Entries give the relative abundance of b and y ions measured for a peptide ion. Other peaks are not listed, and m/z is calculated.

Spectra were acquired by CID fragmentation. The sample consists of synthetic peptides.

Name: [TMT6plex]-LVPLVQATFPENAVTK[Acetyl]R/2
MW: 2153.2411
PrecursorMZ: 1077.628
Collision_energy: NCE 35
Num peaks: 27
343.254 46 b1
442.323 100 b2
446.272 2 y3
539.375 4 b3
545.341 5 y4
602.820 1 y10^2
616.378 4 y5
652.460 21 b4
730.421 11 y6
751.528 34 b5
859.463 3 y7
879.586 21 b6
906.504 7 y16^2
950.624 19 b7
956.516 50 y8
1051.671 16 b8
1103.584 16 y9
1198.740 14 b9
1204.632 20 y10
1275.669 22 y11
1403.728 20 y12
1424.835 2 b11
1502.796 5 y13
1615.880 4 y14
1708.984 1 b14
1712.933 41 y15
1812.001 6 y16

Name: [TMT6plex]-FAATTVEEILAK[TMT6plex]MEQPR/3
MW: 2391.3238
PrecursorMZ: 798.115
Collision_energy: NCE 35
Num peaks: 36
272.172 9 y2
377.239 23 b1
400.230 26 y3
448.276 17 b2
509.289 6 y6^2
519.313 17 b3
529.273 11 y4
544.808 17 y7^2
601.350 17 y8^2
620.361 14 b4
657.892 37 y9^2
660.313 26 y5
721.408 20 b5
722.413 43 y10^2
786.935 23 y11^2
820.477 29 b6
836.469 9 y12^2
867.016 40 b12^2
886.993 17 y13^2
932.536 23 b13^2
937.516 23 y14^2
949.519 29 b7
973.035 20 y15^2
997.058 100 b14^2
1008.553 66 y16^2
1017.571 17 y6
1061.087 37 b15^2
1078.562 40 b8
1088.608 23 y7
1109.613 31 b16^2
1191.646 9 b9
1201.693 23 y8
1304.730 3 b10
1375.767 6 b11
1443.819 3 y10
1572.862 3 y11

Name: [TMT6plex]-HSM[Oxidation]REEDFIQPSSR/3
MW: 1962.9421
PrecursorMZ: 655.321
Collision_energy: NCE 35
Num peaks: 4
446.236 17 y4
565.759 67 b7^2
759.864 33 b10^2
834.447 100 y7

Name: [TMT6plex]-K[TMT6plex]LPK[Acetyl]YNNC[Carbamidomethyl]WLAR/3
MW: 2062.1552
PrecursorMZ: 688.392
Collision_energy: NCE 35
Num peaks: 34
246.156 6 y2
294.218 45 b1^2
350.760 62 b2^2
359.240 11 y3
399.286 7 b3^2
410.200 1 y6^2
467.222 1 y7^2
484.339 100 b4^2
545.319 27 y4
548.753 4 y8^2
565.871 39 b5^2
587.428 62 b1
622.892 61 b6^2
633.806 5 y9^2
679.913 15 b7^2
682.332 15 y10^2
700.512 35 b2
705.350 19 y5
738.874 5 y11^2
759.929 83 b8^2
797.565 2 b3
819.393 28 y6
852.968 65 b9^2
909.510 49 b10^2
933.436 42 y7
945.029 38 b11^2
967.670 15 b4
1096.499 48 y8
1130.734 4 b5
1244.777 2 b6
1266.605 7 y9
1358.820 1 b7
1363.658 54 y10
1476.742 9 y11

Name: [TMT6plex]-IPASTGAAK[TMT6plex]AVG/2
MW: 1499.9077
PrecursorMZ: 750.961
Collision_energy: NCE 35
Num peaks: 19
343.254 43 b1
440.307 1 b2
511.344 2 b3
579.838 5 y11^2
598.376 2 b4
603.403 4 y4
628.392 10 b9^2
663.911 26 b10^2
674.440 5 y5
699.424 8 b5
713.445 40 b11^2
745.477 1 y6
802.498 6 y7
827.482 2 b7
898.520 2 b8
903.546 4 y8
990.578 4 y9
1061.615 2 y10
1158.668 100 y11

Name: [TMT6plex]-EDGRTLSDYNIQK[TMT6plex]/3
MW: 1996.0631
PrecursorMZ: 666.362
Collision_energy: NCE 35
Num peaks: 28
344.185 3 b4^2
359.213 4 b1
376.276 7 y1
451.251 1 b6^2
474.240 25 b2
494.767 3 b7^2
504.334 16 y2
505.279 4 y6^2
531.261 2 b3
548.795 2 y7^2
552.280 100 b8^2
605.337 4 y8^2
617.418 12 y3
633.812 15 b9^2
655.861 2 y9^2
687.362 2 b4
690.833 18 b10^2
731.461 5 y4
733.912 5 y10^2
747.375 8 b11^2
762.423 48 y11^2
811.405 9 b12^2
819.936 9 y12^2
894.525 42 y5
988.526 3 b7
1009.552 2 y6
1096.584 2 y7
1103.553 4 b8